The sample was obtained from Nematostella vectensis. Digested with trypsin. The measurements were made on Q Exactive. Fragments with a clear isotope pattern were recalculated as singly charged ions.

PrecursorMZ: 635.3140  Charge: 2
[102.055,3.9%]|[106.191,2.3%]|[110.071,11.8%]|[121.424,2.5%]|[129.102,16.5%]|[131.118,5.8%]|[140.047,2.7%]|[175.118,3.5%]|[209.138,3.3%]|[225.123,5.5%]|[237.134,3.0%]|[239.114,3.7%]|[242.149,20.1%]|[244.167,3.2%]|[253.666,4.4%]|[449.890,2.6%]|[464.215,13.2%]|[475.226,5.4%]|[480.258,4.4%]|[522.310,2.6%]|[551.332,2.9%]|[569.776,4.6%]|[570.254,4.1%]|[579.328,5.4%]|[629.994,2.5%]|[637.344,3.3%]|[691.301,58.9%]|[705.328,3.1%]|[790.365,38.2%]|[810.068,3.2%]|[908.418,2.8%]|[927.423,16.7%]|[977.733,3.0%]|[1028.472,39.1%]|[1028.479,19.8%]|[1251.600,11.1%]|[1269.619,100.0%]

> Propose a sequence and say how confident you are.
LQTHVSEGNER
Match confidence: 99%

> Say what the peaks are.
m/z 102.055: imm E
m/z 110.071: imm H
m/z 175.118: y1
m/z 209.138: internal HV-CO
m/z 225.123: b2-NH3
m/z 237.134: internal HV
m/z 239.114: internal TH
m/z 242.149: b2
m/z 464.215: y8^2
m/z 475.226: y4
m/z 480.258: b4
m/z 551.332: a5
m/z 569.776: y10-H2O^2
m/z 570.254: y10-NH3^2
m/z 579.328: b5
m/z 691.301: y6
m/z 790.365: y7
m/z 927.423: y8
m/z 1028.479: y9
m/z 1269.619: precursor

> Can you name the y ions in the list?
y1, y4, y6, y7, y8 and y9.

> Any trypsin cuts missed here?
Zero missed sites.